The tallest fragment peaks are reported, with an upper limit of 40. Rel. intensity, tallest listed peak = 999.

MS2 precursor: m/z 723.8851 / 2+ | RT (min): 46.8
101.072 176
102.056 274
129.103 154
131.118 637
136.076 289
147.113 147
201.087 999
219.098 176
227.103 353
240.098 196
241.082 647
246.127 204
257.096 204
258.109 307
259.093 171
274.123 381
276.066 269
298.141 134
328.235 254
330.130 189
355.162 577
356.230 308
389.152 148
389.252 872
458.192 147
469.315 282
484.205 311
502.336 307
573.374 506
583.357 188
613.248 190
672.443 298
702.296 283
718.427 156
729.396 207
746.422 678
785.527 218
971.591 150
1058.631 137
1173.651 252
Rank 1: LC[Carbamidomethyl]DSGELVAIK[GG]K (prob. 99%)
PTMs: carbamidomethylation on C2 and a diglycine remnant of ubiquitin on K11 | Elemental formula: C61H107N17O21S | Calculated monoisotopic mass: 1445.7548 Da | Mass error: +0.6 ppm | Intensity explained: 33% | Cleavages seen: 9 of 11 | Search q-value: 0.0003 | Order taken from the database: L1-C2, G5-E6
Fragment matches: 102.06: E immonium, 129.10: y1-H2O, 147.11: y1, 246.13: a2, 274.12: b2, 389.15: b3, 389.25: y2, 502.34: y3, 573.37: y4, 672.44: y5, 785.53: y6, 971.59: y8, 1058.63: y9, 1173.65: y10

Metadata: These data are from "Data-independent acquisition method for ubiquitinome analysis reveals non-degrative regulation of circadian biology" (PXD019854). The sample comes from Homo sapiens. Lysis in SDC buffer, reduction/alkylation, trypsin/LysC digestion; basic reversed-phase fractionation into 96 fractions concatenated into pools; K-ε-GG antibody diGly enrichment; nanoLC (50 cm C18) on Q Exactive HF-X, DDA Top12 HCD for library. The sample: strain: U2OS; material: cells; treatment: MG132 (proteasome inhibitor); dose: 10 µM; time: 4 h; medium: DMEM with 10% fetal bovine serum; extract: diGly (K-ε-GG) antibody enrichment; fraction: pool P2. Enzymatic digestion was performed using trypsin. Dissociation method: HCD.